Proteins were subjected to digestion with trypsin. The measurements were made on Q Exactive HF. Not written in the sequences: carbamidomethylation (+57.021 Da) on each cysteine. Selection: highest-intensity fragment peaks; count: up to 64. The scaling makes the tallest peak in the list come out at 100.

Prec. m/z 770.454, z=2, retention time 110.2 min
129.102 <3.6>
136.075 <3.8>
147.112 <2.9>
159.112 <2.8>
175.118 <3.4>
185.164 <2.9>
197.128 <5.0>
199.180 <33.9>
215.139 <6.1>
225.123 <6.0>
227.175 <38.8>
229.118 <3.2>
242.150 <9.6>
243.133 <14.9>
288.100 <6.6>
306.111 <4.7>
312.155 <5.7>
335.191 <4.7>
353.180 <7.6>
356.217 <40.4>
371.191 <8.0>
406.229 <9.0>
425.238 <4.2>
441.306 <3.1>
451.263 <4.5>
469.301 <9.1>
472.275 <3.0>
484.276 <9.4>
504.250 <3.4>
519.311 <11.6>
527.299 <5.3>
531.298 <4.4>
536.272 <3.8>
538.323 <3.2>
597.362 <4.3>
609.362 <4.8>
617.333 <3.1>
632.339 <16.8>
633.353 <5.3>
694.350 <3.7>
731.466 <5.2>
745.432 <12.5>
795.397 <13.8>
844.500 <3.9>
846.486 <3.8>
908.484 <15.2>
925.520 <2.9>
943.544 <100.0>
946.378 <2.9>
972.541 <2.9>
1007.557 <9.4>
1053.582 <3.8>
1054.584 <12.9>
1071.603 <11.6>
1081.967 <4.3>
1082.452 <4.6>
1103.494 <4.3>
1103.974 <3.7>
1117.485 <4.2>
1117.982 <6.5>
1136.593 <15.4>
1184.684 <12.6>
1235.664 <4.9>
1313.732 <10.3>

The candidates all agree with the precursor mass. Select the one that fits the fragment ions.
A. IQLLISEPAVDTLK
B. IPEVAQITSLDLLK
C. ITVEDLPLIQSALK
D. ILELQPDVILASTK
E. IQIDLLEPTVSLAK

D; ILELQPDVILASTK.

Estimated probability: 99%
Annotated peaks: y1-H2O (129.102), y1 (147.112), a2 (199.180), internal LE-CO (215.139), internal LE-H2O (225.123), b2 (227.175), internal LQ (242.150), internal LE (243.133), internal PDV (312.155), y3 (335.191), internal ELQ-H2O (353.180), b3 (356.217), internal ELQ (371.191), y4 (406.229), internal PDVI (425.238), a4 (441.306), b4 (469.301), y9^2+ (472.275), internal LELQ (484.276), y5 (519.311), y10-H2O^2+ (527.299), internal PDVIL (538.323), b5 (597.362), internal PDVILA (609.362), y7 (731.466), y8 (846.486), y9 (943.544), y10-H2O (1053.582), y10-NH3 (1054.584), y10 (1071.603), y11 (1184.684), y12 (1313.732)